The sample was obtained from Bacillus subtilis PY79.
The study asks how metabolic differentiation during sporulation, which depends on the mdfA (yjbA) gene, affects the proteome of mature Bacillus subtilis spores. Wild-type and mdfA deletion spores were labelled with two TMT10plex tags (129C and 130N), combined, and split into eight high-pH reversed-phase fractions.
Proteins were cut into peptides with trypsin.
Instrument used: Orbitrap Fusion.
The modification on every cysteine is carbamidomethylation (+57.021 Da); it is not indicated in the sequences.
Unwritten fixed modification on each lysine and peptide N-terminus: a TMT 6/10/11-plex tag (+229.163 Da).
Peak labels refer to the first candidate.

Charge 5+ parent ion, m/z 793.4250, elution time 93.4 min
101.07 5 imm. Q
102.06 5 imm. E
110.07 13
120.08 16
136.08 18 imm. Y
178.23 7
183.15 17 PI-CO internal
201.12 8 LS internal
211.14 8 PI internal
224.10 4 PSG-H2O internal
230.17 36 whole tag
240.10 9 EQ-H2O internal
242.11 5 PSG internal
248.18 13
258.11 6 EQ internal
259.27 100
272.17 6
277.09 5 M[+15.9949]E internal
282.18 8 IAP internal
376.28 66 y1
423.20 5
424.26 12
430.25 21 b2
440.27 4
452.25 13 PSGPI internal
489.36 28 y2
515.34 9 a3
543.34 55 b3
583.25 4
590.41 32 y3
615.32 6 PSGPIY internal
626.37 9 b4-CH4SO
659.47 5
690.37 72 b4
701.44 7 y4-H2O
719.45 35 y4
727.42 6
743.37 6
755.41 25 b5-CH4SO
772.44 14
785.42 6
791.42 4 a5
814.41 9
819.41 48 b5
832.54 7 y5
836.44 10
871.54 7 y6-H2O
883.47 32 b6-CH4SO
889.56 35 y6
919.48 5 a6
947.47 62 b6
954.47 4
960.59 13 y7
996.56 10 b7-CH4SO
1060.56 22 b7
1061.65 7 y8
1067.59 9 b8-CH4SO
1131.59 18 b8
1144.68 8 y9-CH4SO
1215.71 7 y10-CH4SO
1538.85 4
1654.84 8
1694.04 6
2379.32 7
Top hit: AEIM[+15.9949]EQIAPSGPIYQAGTLSGNPLAM[+15.9949]TAGLETLK
Estimated probability: 90%
Alternative assignments: n/a
Modifications: oxidation on M4 and oxidation on M26; Calculated mass: 3962.0786 Da; Precursor error: +2.5 ppm; Matched intensity: 75%; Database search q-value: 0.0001; Precursor neutral mass: 3962.089 Da; Order taken from the database: A1-E2, P9-M26